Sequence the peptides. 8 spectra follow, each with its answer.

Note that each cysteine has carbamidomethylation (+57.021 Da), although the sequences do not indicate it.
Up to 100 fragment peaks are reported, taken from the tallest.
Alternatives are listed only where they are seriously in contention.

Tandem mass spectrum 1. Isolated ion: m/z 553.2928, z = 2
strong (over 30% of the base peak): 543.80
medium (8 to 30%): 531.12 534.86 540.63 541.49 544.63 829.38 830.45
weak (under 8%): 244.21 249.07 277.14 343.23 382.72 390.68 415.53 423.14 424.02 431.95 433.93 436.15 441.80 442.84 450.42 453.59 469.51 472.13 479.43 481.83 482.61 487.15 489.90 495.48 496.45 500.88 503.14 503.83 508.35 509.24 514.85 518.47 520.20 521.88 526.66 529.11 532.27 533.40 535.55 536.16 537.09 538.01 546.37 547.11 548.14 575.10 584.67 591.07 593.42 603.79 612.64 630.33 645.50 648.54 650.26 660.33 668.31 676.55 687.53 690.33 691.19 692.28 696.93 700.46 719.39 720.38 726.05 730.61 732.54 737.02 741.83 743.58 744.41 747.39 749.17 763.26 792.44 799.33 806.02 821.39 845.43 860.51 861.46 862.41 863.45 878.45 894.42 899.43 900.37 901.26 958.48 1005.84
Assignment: LYEEVEVPK (prob. 0.90)
PTMs: none | Molecular formula: C51H80N10O17 | Protein's organism: Ceratopteris richardii | Neutral mass: 1104.571 Da
Explained peaks: a2 (249.07), b2 (277.14), y3 (343.23), precursor-H2O++ (543.80), y6 (700.46), b6 (763.26), y7 (829.38), y7 isotope (830.45), b7 (862.41), b7 isotope (863.45)

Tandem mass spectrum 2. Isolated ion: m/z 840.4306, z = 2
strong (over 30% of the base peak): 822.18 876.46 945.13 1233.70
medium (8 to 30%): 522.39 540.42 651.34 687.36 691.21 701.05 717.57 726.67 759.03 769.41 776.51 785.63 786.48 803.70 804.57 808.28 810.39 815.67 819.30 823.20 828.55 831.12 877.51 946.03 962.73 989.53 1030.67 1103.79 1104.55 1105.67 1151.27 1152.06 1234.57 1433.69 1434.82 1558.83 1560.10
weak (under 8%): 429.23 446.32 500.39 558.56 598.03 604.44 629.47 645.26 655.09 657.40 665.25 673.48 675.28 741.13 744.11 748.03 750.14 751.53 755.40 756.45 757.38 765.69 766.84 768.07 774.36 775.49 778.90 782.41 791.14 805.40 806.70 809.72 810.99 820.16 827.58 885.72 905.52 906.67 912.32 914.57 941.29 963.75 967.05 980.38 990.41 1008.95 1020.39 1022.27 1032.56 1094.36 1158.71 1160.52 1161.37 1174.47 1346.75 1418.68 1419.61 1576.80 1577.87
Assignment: FVSIEDIPQEFIDK (prob. 0.99)
PTMs: none | Molecular formula: C78H118N16O25 | Protein's organism: Ceratopteris richardii | Neutral mass: 1678.847 Da
Explained peaks: b4-H2O (429.23), y4 (522.39), y5 (651.34), b6 (691.21), y12++ (717.57), b7-H2O (786.48), y7 (876.46), y7 isotope (877.51), y8 (989.53), y8 isotope (990.41), y9 (1104.55), y9 isotope (1105.67), b10 (1158.71), y10 (1233.70), y10 isotope (1234.57), y11 (1346.75), b12 (1418.68), y12 (1433.69), y12 isotope (1434.82)

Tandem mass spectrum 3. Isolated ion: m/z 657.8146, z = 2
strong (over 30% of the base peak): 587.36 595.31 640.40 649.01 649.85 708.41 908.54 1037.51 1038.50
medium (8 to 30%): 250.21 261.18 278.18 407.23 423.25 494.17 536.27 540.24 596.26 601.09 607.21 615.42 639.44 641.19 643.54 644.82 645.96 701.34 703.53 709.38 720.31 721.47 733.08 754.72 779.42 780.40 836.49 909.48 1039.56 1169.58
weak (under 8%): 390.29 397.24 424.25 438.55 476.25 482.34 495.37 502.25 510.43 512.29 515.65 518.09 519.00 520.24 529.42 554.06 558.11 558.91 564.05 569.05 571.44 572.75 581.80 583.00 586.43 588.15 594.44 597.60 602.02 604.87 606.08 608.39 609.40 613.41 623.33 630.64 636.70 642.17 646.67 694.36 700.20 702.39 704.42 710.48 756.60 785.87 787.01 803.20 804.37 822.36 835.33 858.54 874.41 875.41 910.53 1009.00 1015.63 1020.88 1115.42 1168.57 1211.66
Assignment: NYEEALTAFEK (prob. 0.99)
PTMs: none | Molecular formula: C59H87N13O21 | Protein's organism: Ceratopteris richardii | Neutral mass: 1313.615 Da
Explained peaks: a2 (250.21), b2-NH3 (261.18), b2 (278.18), b3 (407.23), y3 (423.25), y4-H2O (476.25), y4 (494.17), y4 isotope (495.37), b4 (536.27), y5 (595.31), y5 isotope (596.26), y10++ (601.09), b5 (607.21), b5 isotope (608.39), precursor-H2O++ (649.01), y6 (708.41), y6 isotope (709.38), b6 (720.31), b6 isotope (721.47), y7 (779.42), b7-NH3 (804.37), b8-H2O (874.41), y8 (908.54), y8 isotope (909.48), y9 (1037.51), y9 isotope (1038.50), b10 (1168.57)

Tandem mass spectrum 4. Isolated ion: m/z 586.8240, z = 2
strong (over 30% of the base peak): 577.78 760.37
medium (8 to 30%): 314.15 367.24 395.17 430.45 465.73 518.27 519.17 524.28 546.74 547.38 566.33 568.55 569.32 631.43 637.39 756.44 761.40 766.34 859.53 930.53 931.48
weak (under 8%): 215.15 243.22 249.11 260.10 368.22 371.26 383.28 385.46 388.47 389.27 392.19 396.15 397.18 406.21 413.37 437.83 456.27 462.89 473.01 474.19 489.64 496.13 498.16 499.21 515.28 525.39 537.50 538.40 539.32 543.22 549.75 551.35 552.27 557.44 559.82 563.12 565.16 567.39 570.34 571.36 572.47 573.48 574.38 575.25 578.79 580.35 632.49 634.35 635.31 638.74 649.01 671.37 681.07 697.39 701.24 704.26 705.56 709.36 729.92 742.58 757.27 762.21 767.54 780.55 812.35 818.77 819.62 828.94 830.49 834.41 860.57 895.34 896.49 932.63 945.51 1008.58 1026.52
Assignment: ELAVEIEELK (prob. 0.99)
PTMs: none | Molecular formula: C52H89N11O19 | Protein's organism: Ceratopteris richardii | Neutral mass: 1171.633 Da
Explained peaks: a2 (215.15), y2 (260.10), b3 (314.15), y3-H2O (371.26), y3 (389.27), b4-H2O (395.17), b4-H2O isotope (396.15), y7++ (430.45), y8++ (465.73), y4 (518.27), y4 isotope (519.17), b5-H2O (524.28), b5-H2O isotope (525.39), precursor-H2O++ (577.78), y5 (631.43), y5 isotope (632.49), b6-H2O (637.39), a7 (756.44), y6 (760.37), y6 isotope (761.40), b7-H2O (766.34), y7 (859.53), y7 isotope (860.57), y8 (930.53), b9-H2O (1008.58), b9 (1026.52)

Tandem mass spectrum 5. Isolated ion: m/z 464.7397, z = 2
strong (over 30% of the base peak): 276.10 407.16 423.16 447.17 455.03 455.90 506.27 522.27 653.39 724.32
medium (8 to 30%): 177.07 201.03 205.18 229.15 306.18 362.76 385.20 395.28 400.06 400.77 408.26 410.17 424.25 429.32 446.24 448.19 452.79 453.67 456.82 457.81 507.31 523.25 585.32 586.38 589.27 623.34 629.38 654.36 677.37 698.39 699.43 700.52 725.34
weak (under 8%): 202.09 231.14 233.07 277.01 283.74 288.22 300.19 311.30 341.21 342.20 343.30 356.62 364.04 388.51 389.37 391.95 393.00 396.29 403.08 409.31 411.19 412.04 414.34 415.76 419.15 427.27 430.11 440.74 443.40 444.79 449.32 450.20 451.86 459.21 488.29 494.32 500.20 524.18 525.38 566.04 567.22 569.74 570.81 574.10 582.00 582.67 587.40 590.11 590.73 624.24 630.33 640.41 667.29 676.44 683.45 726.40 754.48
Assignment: GFAFVTMR (prob. 0.99)
PTMs: none | Molecular formula: C43H65N11O10S | Protein's organism: Ceratopteris richardii | Neutral mass: 927.465 Da
Explained peaks: a2 (177.07), b2 (205.18), b3 (276.10), y2 (306.18), y6++ (362.76), y3 (407.16), y3 isotope (408.26), b4 (423.16), b4 isotope (424.25), precursor-H2O++ (455.90), y4-H2O (488.29), y4 (506.27), y4 isotope (507.31), b5 (522.27), b5 isotope (523.25), b6 (623.34), b6 isotope (624.24), y5 (653.39), y5 isotope (654.36), y6 (724.32), y6 isotope (725.34)

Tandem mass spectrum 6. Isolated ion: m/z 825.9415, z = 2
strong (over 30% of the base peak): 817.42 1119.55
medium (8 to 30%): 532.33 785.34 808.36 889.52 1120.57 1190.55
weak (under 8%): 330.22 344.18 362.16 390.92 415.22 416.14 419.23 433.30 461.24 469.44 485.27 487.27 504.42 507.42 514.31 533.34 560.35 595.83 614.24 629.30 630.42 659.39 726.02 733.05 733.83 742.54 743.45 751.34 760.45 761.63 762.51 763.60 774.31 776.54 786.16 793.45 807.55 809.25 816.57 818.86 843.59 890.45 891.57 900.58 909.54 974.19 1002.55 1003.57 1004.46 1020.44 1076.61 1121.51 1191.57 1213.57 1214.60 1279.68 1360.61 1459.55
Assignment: VTFLAPLTGPQYSEK (prob. 0.99)
PTMs: none | Molecular formula: C77H119N17O23 | Protein's organism: Ceratopteris richardii | Neutral mass: 1649.868 Da
Explained peaks: a4 (433.30), b4 (461.24), a5 (504.42), b5-H2O (514.31), b5 (532.33), b5 isotope (533.34), y10++ (560.35), y11++ (595.83), y13++ (726.02), b7 (742.54), y6 (751.34), y7 (808.36), y7 isotope (809.25), y8 (909.54), y10 (1119.55), y10 isotope (1120.57), y11 (1190.55), y11 isotope (1191.57)

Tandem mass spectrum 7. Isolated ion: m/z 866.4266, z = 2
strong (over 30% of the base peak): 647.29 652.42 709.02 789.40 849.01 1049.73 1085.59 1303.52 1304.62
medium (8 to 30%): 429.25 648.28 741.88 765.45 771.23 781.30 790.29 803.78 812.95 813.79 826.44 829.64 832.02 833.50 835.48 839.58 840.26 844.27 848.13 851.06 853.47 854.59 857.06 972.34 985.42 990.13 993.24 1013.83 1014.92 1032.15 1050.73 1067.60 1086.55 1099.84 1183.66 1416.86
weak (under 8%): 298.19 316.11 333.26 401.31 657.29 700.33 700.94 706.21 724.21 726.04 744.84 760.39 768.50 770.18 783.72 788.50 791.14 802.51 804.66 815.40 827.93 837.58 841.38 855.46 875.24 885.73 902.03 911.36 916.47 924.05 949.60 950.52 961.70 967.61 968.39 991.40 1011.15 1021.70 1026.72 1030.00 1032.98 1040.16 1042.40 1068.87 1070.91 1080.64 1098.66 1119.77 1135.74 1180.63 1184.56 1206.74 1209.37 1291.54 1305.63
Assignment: TTILPSEDDIPEVM(+15.99)R (prob. 0.99)
PTMs: oxidation on M14 | Molecular formula: C73H122N18O28S | Protein's organism: Ceratopteris richardii | Neutral mass: 1730.839 Da
Explained peaks: b3-H2O (298.19), b3 (316.11), a4 (401.31), b4 (429.25), y5 (647.29), y5 isotope (648.28), y11++ (652.42), y12++ (709.02), y6 (760.39), y13++ (765.45), b9 (972.34), b10-H2O (1067.60), b10 (1085.59), b10 isotope (1086.55), y11 (1303.52), y11 isotope (1304.62), y12 (1416.86)

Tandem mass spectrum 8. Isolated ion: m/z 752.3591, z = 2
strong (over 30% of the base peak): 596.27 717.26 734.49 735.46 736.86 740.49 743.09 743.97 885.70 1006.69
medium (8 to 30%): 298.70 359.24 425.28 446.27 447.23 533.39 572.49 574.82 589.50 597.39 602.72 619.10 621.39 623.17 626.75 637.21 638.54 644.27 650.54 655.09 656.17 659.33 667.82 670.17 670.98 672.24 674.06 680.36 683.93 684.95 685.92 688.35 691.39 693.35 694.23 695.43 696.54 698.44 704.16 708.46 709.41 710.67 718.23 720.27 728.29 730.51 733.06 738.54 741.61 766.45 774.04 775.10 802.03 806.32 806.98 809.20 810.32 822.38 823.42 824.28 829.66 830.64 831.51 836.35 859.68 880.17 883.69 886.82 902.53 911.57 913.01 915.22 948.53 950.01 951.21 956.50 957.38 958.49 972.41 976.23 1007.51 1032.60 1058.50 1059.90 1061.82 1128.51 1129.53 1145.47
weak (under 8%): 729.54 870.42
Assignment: DFATLFEFSSPSR (prob. 0.90)
PTMs: none | Molecular formula: C69H98N16O22 | Protein's organism: Ceratopteris richardii | Neutral mass: 1502.704 Da
Explained peaks: y3 (359.24), y4 (446.27), y5 (533.39), y6 (680.36), b6 (695.43), precursor-H2O++ (743.09), b7-H2O (806.32), b7 (824.28), y8 (956.50), y8 isotope (957.38), b9 (1058.50), b10 (1145.47)

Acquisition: The sample under study is from Ceratopteris richardii. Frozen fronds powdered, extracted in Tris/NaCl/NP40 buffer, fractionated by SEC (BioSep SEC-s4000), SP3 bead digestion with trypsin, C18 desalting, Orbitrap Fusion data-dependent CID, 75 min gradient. The protease here was trypsin. Measurements were performed with Orbitrap Fusion as the instrument. MS2 resolution: low (0.5 m/z tolerance).